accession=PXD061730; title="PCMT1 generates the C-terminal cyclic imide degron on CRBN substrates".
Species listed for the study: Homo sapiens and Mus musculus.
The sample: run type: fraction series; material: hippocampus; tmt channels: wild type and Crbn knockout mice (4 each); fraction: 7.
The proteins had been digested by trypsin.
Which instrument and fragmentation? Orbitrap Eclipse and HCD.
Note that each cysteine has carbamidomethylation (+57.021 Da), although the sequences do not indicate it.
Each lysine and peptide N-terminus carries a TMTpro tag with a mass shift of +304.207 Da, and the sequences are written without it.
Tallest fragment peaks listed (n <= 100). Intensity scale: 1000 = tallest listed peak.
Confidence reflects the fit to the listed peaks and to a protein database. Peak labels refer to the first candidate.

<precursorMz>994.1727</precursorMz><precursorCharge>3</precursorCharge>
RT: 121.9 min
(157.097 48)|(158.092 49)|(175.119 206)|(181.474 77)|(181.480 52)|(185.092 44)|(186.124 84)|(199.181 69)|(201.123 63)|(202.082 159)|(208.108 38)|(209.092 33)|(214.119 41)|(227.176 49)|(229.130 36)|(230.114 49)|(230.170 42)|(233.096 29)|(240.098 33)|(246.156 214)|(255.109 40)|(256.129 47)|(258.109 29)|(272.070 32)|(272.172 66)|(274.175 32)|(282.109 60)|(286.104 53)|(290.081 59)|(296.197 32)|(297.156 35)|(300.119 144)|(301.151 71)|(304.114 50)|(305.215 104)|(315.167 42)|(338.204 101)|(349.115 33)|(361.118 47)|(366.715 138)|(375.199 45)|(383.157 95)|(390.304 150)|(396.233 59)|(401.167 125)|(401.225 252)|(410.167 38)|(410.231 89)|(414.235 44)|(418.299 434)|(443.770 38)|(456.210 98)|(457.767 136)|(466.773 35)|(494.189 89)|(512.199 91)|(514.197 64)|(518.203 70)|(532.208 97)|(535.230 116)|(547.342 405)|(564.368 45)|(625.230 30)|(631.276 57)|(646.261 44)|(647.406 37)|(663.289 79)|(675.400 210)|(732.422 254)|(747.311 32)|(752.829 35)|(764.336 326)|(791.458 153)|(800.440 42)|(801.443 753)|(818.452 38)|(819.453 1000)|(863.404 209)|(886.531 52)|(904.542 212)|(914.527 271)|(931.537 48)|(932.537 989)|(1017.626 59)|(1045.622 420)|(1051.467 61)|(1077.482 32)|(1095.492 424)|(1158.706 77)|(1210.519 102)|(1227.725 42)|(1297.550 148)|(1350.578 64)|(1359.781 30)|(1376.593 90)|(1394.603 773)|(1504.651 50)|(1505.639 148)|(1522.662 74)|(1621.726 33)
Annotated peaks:
ion	m/z
b5	819.45
b6	932.54
y12	1394.60
b5-H2O	801.44
b1	418.30
y9	1095.49
b7	1045.62
b2	547.34
y6	764.34
b6-H2O	914.53
b4	732.42
y2	246.16
a6	904.54
b3	675.40
y7	863.40
y1	175.12
internal SN	202.08
a5	791.46
a1	390.30
y11	1297.55
y13-NH3	1505.64
internal PSD	300.12
internal PSDT	401.17
y4	535.23
tag ion	305.22
y10	1210.52
internal PSDTM	532.21
y12-H2O	1376.59
internal NV-CO	186.12
y5	663.29
b8	1158.71
y13	1522.66
internal SNV	301.15
y4-NH3	518.20
internal LI-CO	199.18
internal SL	201.12
internal PSD-H2O	282.11
a7	1017.63
internal CE	290.08
internal PSDTMV	631.28
internal SDT-H2O	286.10
y13-H2O	1504.65
internal SDT	304.11
internal TQ	230.11
internal LI	227.18
y1-NH3	158.09
internal PS-CO	157.10
internal CEA	361.12
y3	375.20
internal LSNV	414.24
internal PS	185.09
y5-NH3	646.26
internal LSN	315.17
b9-H2O	1227.73
internal NV	214.12
a3	647.41
y2-NH3	229.13
y13-H2O 2+	752.83
internal LSN-H2O	297.16
internal EQ-H2O	240.10
y14	1621.73
y6-NH3	747.31
internal CE-H2O	272.07
y9-H2O	1077.48
b10	1359.78
internal EQ	258.11
internal TM	233.10
Leading candidate: IEQGSLILSNVQPSDTMVTQCEAR
Est. probability: 99%
Modifications: only the fixed ones | Monoisotopic mass: 2979.4966 Da | Intensity explained: 83% | Bonds covered: 21 of 23 | Observed mass: 2979.496 Da